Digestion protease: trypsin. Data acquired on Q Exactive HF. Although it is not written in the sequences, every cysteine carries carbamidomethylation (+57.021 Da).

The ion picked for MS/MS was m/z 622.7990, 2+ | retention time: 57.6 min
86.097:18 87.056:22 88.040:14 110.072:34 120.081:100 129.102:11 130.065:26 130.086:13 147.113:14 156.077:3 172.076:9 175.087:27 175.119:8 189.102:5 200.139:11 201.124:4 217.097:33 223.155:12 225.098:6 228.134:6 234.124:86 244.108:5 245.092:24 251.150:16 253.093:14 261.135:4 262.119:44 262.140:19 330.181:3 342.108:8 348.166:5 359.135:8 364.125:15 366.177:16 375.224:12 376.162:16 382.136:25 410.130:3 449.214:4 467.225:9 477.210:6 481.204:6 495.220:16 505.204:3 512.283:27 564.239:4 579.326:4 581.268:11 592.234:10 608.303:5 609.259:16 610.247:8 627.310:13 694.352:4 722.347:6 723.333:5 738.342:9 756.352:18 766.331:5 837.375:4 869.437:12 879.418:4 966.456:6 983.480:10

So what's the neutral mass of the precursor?
Result 1243.583 Da; calc: (m/z − 1.00728) × 2.

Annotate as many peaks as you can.
mz,ion
86.10,Imm-L/I
87.06,a1
88.04,Imm-D
110.07,Imm-H
120.08,Imm-F
129.10,y1-H2O
130.09,y1-NH3
147.11,y1
200.14,internal NI-CO
223.16,internal HI-CO
225.10,internal DH-CO
228.13,internal NI
234.12,a2
244.11,b2-H2O
245.09,b2-NH3
251.15,internal HI
253.09,internal DH
262.12,b2
262.14,y2
348.17,a3
359.14,b3-NH3
364.13,internal EDH-H2O
366.18,internal DHI
375.22,y3
376.16,b3
382.14,internal EDH
481.20,internal DHID
495.22,internal IEDH
512.28,y4
627.31,y5
738.34,y6-H2O
756.35,y6
869.44,y7
966.46,y8-NH3
983.48,y8

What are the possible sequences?
NFNIEDHIDK, 99%